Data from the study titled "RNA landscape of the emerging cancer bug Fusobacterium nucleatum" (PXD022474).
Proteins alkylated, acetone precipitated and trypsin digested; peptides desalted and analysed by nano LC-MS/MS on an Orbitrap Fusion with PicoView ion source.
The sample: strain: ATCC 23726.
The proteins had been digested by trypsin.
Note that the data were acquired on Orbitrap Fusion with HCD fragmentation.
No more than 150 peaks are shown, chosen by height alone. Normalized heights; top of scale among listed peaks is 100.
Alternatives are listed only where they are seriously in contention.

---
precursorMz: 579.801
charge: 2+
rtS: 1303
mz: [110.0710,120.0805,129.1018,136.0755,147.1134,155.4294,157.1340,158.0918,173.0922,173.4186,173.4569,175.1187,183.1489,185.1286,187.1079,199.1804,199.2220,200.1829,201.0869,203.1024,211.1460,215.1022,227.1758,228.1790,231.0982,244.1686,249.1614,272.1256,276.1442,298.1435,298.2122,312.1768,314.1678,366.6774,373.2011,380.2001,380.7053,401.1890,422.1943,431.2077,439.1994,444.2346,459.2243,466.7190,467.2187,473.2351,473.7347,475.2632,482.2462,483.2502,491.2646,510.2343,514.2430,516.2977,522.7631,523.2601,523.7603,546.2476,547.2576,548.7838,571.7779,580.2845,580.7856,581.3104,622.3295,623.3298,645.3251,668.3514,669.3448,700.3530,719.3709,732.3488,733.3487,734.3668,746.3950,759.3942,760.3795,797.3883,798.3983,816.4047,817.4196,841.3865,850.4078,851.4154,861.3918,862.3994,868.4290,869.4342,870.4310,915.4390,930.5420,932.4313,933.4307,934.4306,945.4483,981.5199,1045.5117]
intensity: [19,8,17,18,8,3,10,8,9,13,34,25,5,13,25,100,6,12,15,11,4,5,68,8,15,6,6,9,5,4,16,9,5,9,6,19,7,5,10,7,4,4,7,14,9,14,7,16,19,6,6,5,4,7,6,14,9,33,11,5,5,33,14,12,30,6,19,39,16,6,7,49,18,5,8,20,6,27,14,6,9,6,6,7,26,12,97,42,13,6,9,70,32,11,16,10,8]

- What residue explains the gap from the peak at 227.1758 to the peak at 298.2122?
  Gap of 71.0364 observed, consistent with residue mass 71.0371 for alanine (A).

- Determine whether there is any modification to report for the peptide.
  Yes, it has oxidation on M8.

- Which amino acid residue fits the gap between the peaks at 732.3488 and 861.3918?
  Measured gap 129.0430 versus residue mass 129.0426: a match to glutamate (E).

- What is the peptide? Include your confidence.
  ILAESVSM(ox)HR (99%)

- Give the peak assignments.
  175.12 -> y1+ | 312.18 -> y2+ | 546.25 -> y4+ | 732.35 -> y6+ | 366.68 -> y6++ | 861.39 -> y7+ | 932.43 -> y8+ | 466.72 -> y8++ | 1045.51 -> y9+ | 523.26 -> y9++ | 227.18 -> b2+ | 298.21 -> b3+ | 158.09 -> y1-NH3+ | 482.25 -> y4-CH4SO+ | 668.35 -> y6-CH4SO+ | 797.39 -> y7-CH4SO+ | 422.19 -> y7-H2O++ | 868.43 -> y8-CH4SO+ | 981.52 -> y9-CH4SO+ | 491.26 -> y9-CH4SO++ | 199.18 -> a2+ | 157.13 -> int. LA-CO | 173.09 -> int. AE-CO | 185.13 -> int. LA | 187.11 -> int. SV | 201.09 -> int. AE | 110.07 -> imm H | 200.18 -> a2+ M+1 | 228.18 -> b2+ M+1 | 467.22 -> y8++ M+1 | 483.25 -> y4-CH4SO+ M+1 | 523.76 -> y9++ M+1 | 733.35 -> y6+ M+1 | 798.40 -> y7-CH4SO+ M+1 | 862.40 -> y7+ M+1 | 869.43 -> y8-CH4SO+ M+1 | 870.43 -> y8-CH4SO+ M+2 | 933.43 -> y8+ M+1 | 934.43 -> y8+ M+2

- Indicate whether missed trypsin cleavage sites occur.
  It has none.

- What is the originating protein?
  Acetate kinase (ackA, Q8RED7), residues 299 to 308.

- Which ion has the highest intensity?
  Ion a2+ is the peak at m/z 199.1804: the first 2 residues (IL), charge 1+, minus CO.